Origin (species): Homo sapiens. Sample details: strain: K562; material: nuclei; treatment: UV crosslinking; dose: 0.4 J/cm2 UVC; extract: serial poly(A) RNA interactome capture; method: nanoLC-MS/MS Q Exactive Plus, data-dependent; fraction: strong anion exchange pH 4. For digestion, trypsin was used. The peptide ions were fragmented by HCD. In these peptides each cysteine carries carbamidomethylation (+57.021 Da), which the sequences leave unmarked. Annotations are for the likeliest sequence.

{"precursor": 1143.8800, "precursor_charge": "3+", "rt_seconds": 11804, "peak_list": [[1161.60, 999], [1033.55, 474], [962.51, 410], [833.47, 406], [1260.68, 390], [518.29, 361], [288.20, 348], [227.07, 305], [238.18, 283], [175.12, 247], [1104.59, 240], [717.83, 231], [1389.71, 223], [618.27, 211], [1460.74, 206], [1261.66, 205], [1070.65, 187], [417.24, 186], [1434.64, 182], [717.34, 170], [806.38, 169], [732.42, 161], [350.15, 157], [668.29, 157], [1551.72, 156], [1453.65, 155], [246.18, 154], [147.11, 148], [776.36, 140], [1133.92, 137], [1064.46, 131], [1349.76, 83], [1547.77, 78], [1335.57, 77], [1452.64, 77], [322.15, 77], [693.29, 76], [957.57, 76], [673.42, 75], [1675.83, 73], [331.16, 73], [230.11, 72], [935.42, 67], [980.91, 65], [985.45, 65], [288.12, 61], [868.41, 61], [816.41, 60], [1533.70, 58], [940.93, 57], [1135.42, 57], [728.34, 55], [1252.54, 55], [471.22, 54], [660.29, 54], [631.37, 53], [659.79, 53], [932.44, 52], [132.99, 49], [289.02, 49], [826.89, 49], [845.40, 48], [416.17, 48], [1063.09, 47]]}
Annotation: y1 +R at 175.12 | y2 +L at 288.20 | y3 +E at 417.24 | y4 +T at 518.29 | y5 +L at 631.37 | y6 +T at 732.42 | y7 +T at 833.47 | y8 +E at 962.51 | y9 +A at 1033.55 | y10 +A at 1104.59 | y11 +G at 1161.60 | y12 +V at 1260.68 | y13 +E at 1389.71 | y14 +A at 1460.74 | y15 +S at 1547.77 | y16 +Q at 1675.83 | b2 +YW at 350.15 | b5 +SQQ at 693.29 | b6 +I at 806.38 | b7 +E at 935.42 | b8 +E at 1064.46 | b10 +ST at 1252.54 | b12 +TV at 1452.64 | b13 +V at 1551.72 | b11-18 at 1335.57 | b12-18 at 1434.64 | b13-18 at 1533.70 | a2 at 322.15 | internal TQ at 230.11 | internal SAE at 288.12 | internal TTQ at 331.16 | internal QSAE at 416.17 | b12+i at 1453.65
Peptide call: YWSQQIEESTTVVTTQSAEVGAAETTLTELR with an M+1 precursor
Confidence in the match: uncertain
Next best: YWSQQIEESTTVVTTQ(+0.98)SAEVGAAETTLTELR, uncertain
The 1 Da shift has two readings: isotope or deamidation.
Neutral mass: 3428.618 Da (M+1 peak)